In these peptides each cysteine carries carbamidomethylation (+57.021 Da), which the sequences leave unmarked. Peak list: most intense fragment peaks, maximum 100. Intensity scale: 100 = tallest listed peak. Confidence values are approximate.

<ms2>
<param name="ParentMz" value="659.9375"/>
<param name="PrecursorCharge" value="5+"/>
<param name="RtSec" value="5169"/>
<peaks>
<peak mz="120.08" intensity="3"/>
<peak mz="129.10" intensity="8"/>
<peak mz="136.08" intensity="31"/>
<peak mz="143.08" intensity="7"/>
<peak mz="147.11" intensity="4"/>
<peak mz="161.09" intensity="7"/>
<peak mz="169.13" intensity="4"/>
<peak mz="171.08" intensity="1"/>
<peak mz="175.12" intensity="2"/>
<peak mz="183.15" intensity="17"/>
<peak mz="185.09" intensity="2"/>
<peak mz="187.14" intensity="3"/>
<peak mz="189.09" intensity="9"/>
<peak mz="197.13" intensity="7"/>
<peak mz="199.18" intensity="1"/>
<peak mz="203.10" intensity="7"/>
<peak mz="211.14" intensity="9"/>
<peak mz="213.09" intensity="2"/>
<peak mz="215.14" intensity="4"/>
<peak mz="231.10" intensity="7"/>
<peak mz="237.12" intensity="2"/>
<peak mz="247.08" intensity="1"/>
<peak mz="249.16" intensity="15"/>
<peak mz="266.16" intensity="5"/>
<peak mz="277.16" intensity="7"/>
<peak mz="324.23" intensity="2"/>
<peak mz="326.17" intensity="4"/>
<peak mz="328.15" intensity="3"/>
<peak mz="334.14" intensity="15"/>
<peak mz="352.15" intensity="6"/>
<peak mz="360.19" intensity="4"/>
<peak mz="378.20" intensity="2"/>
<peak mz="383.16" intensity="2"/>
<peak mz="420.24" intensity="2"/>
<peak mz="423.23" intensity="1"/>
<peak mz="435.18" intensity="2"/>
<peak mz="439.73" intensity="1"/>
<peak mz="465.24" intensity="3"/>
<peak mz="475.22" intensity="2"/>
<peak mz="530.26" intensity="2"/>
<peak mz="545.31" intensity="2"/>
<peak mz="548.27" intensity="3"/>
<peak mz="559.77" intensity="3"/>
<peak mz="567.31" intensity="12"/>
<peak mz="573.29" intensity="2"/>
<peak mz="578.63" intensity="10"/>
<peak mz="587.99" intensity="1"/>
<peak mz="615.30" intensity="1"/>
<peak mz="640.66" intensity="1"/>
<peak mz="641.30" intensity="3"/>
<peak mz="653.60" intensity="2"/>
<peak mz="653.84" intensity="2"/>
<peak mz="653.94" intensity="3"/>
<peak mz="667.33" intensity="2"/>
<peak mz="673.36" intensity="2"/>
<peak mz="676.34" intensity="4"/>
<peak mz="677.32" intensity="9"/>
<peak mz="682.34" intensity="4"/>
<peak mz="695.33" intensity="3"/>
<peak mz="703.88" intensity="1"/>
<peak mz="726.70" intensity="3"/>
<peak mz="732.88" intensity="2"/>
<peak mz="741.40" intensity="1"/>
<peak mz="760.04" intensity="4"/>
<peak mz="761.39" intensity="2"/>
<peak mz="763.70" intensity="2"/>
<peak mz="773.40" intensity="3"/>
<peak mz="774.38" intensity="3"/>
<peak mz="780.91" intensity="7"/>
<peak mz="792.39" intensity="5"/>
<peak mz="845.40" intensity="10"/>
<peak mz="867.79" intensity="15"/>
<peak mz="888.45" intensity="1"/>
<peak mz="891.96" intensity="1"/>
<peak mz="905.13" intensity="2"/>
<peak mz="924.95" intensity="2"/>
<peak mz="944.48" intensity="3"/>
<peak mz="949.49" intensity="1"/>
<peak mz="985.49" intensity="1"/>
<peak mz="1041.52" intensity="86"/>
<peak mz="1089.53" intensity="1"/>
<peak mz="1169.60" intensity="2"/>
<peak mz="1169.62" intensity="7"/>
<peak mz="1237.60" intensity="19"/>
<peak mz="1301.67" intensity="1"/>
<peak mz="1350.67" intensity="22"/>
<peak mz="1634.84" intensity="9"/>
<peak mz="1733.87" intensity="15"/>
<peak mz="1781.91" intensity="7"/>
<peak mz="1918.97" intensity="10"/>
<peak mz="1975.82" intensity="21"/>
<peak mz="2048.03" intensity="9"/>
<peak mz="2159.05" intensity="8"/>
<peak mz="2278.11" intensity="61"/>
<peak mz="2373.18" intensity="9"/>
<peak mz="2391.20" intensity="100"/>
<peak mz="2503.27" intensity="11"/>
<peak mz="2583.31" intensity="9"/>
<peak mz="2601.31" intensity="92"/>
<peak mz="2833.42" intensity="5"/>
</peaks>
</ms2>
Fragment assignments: {"imm. F": 120.08, "y1-H2O": 129.10, "imm. Y": 136.08, "y1": 147.11, "a2": 161.09, "int(PV-CO)": 169.13, "b2-H2O": 171.08, "int(PI-CO)": 183.15, "int(LT-CO)": 187.14, "b2": 189.09, "int(PV)": 197.13, "int(TE-CO)": 203.10, "int(PI)": 211.14, "int(TE-H2O)": 213.09, "int(LT)": 215.14, "int(TE)": 231.10, "int(YL-CO)": 249.16, "int(HK)": 266.16, "int(YL)": 277.16, "int(PIL)": 324.23, "int(TEP)": 328.15, "b3-H2O": 334.14, "b3": 352.15, "int(PVY)": 360.19, "int(TYL)": 378.20, "y4": 420.24, "b4": 465.24, "int(PVYD)": 475.22, "b5-H2O": 548.27, "y5": 567.31, "y11²⁺": 653.84, "a6": 667.33, "b6-H2O": 677.32, "y6": 682.34, "b6": 695.33, "y19³⁺": 760.04, "y7": 845.40, "y22³⁺": 867.79, "y8": 944.48, "y9": 1041.52, "y10": 1169.62, "y14": 1634.84, "y15": 1781.91, "y16": 1918.97, "y17": 2048.03, "y18-H2O": 2159.05, "y19": 2278.11, "y20-H2O": 2373.18, "y20": 2391.20, "y22-H2O": 2583.31, "y22": 2601.31}
Sequences that fit: {"STYLTEPILTEEHFNLTHKPVYDFSSVK": "very high, 99%"}
Modified residues: none | Formula: C152H227N35O47 | Calculated monoisotopic mass: 3294.6449 Da | Precursor mass error: +1.9 ppm | Share of listed intensity explained: 77% | Bonds covered: 19 of 27 | From protein: High molecular weight rhoptry protein 2 (RhopH2, C0H571) | Protein positions: 1295-1322 | Protein's organism: Plasmodium falciparum | Measured neutral mass: 3294.651 Da | Order taken from the database: S1-T2, T5-E6, P7-I8, T10-E11, N15-T17, S25-V27

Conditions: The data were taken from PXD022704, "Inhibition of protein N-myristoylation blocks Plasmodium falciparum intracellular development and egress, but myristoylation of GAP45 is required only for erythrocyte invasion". The material is from Plasmodium falciparum 3D7. Sample conditions: strain: 3D7; material: schizont-stage parasites (saponin-lysed infected erythrocytes); treatment: vehicle (DMSO); time: 11 hours labelling, 34 to 45 hours post-invasion; medium: RPMI 1640 with Albumax II; extract: YnMyr-labelled proteins, neutravidin enriched. Enzymatic digestion was performed using trypsin. Acquisition was done on Q Exactive.